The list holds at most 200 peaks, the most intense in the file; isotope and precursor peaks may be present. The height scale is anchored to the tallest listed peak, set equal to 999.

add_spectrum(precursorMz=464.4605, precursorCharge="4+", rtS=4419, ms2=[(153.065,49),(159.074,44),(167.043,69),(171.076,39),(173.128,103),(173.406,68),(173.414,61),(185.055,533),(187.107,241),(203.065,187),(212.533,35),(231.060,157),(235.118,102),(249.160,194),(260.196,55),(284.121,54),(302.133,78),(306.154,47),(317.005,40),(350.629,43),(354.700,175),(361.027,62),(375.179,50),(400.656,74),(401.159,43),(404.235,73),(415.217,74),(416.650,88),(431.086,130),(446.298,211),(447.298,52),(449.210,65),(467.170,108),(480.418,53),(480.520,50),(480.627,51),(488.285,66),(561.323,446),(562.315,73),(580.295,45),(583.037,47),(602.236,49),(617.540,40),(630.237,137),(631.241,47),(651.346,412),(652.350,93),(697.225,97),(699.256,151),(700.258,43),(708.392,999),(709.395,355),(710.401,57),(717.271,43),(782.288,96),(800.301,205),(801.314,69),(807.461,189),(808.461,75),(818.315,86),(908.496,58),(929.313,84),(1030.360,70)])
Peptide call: DDPHAC[Carboxymethyl]YSTVFDK[Carboxymethyl]LK (confidence 0.70)
Annotated peaks: a2 at 203.065, b2 at 231.060, PH internal at 235.118, y2 at 260.196, DK[Carboxymethyl] internal at 302.133, PHA internal at 306.154, y5^2 at 354.700, y6^2 at 404.235, DK[Carboxymethyl]L internal at 415.217, y3 at 446.298, y3+i at 447.298, PHAC[Carboxymethyl] internal at 467.170, y4 at 561.323, PHAC[Carboxymethyl]Y internal at 630.237, PHAC[Carboxymethyl]Y internal+i at 631.241, b6 at 697.225, y5 at 708.392, y5+i at 709.395, y5+2i at 710.401, PHAC[Carboxymethyl]YS internal at 717.271, y6 at 807.461, y6+i at 808.461, b8-H2O at 929.313, b9-H2O at 1030.360

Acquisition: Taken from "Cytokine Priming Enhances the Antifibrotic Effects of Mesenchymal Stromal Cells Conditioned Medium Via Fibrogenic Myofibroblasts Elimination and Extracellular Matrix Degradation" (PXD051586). The analysed material came from Homo sapiens. Conditions of this sample: strain: adipose-derived mesenchymal stromal cells; material: conditioned medium; treatment: none (resting); extract: proteins retained on 3 kDa filter. The digesting enzyme was trypsin. The instrument was Orbitrap Fusion.